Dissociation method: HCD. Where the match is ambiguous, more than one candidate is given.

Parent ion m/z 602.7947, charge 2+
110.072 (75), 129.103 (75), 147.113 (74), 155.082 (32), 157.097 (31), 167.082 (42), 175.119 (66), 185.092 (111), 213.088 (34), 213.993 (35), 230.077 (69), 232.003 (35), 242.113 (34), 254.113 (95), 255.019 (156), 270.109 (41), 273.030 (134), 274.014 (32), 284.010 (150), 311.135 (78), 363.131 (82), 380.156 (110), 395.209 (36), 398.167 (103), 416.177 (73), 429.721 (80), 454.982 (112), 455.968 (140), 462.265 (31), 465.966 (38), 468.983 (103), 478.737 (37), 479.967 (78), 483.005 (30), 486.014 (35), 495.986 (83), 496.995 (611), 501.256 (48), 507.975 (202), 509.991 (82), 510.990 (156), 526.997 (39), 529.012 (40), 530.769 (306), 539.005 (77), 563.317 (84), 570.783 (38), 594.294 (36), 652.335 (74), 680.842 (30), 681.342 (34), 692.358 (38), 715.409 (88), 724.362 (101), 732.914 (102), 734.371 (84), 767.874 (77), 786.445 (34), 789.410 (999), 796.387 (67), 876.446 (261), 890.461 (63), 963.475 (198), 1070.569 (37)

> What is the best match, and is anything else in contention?
SGPSSPETSLSR - secure, 99%

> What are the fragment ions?
175.119 is y1 | 242.113 is b3 | 311.135 is b4-18 | 395.209 is y7(2+) | 398.167 is b5-18 | 416.177 is b5 | 429.721 is y8-18(2+) | 462.265 is y4 | 530.769 is y10(2+) | 563.317 is y5 | 692.358 is y6 | 789.410 is y7 | 876.446 is y8 | 963.475 is y9

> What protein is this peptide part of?
SHC-transforming protein 4 (SHC4, Q6S5L8), residues 128 to 139.

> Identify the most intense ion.
m/z 789.410 is y7: the last 7 residues (PETSLSR), charge 1+.